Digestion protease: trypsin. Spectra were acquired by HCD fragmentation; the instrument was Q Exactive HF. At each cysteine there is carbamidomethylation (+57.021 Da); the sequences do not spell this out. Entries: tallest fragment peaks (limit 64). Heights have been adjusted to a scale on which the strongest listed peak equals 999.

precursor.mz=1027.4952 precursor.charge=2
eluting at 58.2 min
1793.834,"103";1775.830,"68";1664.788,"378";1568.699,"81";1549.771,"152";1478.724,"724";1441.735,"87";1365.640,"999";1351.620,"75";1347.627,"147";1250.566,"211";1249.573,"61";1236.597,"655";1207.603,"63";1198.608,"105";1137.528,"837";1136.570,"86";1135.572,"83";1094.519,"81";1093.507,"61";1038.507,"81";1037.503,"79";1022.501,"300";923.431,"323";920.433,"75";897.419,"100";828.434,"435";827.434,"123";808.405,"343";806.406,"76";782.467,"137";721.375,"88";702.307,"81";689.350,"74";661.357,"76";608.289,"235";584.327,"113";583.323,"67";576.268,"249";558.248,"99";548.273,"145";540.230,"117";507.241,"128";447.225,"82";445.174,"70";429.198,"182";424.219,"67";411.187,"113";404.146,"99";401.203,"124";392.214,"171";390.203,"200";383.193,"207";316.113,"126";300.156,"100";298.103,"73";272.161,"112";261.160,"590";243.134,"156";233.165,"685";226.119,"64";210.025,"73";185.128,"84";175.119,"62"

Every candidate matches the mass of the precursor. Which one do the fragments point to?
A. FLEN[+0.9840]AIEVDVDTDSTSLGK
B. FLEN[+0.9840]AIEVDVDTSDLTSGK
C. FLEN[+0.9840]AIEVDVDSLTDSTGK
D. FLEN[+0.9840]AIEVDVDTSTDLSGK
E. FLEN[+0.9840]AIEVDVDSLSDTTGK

Answer: C (FLEN[+0.9840]AIEVDVDSLTDSTGK). Matching the b and y ions to the spectrum gives 16 for A, 17 for B, 19 for C, 16 for D and 17 for E.

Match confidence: near certain, 99%
Fragment annotation: 185.13 (internal AI), 233.17 (a2+), 243.13 (internal LE), 261.16 (b2+), 298.10 (internal EN[+0.9840]A-H2O), 300.16 (internal N[+0.9840]AI), 316.11 (internal EN[+0.9840]A), 390.20 (b3+), 392.21 (y4+), 429.20 (internal LEN[+0.9840]A), 507.24 (y5+), 548.27 (a5+), 576.27 (b5+), 608.29 (y6+), 661.36 (a6+), 689.35 (b6+), 721.38 (y7+), 808.41 (y8+), 897.42 (y17++), 923.43 (y9+), 1022.50 (y10+), 1137.53 (y11+), 1236.60 (y12+), 1347.63 (y13-H2O+), 1365.64 (y13+), 1478.72 (y14+), 1549.77 (y15+), 1664.79 (y16+), 1775.83 (y17-H2O+), 1793.83 (y17+)